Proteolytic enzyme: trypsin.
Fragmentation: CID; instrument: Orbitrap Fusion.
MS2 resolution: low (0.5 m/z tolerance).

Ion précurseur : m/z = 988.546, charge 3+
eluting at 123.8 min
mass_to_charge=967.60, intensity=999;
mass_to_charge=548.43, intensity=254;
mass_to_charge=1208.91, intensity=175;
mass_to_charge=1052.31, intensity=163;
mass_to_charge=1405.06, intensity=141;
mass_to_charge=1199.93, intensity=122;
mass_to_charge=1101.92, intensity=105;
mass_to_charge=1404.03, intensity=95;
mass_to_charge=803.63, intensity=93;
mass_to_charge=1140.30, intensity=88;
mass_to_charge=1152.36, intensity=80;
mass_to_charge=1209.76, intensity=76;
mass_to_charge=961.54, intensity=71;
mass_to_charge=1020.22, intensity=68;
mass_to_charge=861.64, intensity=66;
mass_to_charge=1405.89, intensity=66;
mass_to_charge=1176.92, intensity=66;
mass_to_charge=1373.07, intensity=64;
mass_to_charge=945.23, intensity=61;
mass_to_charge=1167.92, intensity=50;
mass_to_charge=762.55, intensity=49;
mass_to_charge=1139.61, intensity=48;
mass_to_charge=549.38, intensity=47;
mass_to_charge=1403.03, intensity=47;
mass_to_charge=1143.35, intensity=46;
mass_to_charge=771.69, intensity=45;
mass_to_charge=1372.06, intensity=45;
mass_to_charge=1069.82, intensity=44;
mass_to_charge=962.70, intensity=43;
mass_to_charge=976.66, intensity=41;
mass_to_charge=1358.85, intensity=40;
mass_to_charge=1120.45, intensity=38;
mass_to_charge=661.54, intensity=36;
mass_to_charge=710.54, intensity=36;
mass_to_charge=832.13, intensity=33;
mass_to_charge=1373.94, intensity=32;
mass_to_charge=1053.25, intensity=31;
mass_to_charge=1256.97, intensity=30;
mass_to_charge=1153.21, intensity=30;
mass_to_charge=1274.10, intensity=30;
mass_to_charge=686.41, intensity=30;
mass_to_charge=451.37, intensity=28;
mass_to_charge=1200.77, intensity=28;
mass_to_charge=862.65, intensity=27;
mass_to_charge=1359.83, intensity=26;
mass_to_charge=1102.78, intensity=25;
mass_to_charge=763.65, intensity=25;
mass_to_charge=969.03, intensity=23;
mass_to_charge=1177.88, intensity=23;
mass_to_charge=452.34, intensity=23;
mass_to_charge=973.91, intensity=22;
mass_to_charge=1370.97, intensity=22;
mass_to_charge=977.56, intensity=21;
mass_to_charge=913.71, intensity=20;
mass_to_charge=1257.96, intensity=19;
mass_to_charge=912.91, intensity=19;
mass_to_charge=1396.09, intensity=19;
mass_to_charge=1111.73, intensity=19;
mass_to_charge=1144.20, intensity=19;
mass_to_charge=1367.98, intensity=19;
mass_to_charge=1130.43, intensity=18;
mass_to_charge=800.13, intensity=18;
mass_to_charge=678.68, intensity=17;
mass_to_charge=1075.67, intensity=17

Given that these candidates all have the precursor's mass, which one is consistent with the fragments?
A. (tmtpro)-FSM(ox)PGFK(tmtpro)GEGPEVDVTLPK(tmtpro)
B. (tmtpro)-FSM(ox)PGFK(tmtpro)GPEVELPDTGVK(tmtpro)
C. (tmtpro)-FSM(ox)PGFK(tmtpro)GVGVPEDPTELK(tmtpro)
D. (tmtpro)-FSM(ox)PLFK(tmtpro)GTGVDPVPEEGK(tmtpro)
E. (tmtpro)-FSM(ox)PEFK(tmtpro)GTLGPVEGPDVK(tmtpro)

(A)

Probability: 99%
Annotation: 451.37: y1; 548.43: y2; 549.38: y2 M+1; 661.54: y3; 686.41: b3; 762.55: y4; 763.65: y4 M+1; 803.63: b9²⁺; 861.64: y5; 862.65: y5 M+1; 945.23: b12²⁺; 976.66: y6; 977.56: y6 M+1; 1052.31: b14²⁺; 1075.67: y7; 1101.92: b15²⁺; 1139.61: y16²⁺; 1152.36: b16²⁺; 1199.93: b17-H2O²⁺; 1208.91: b17²⁺; 1358.85: y10; 1359.83: y10 M+1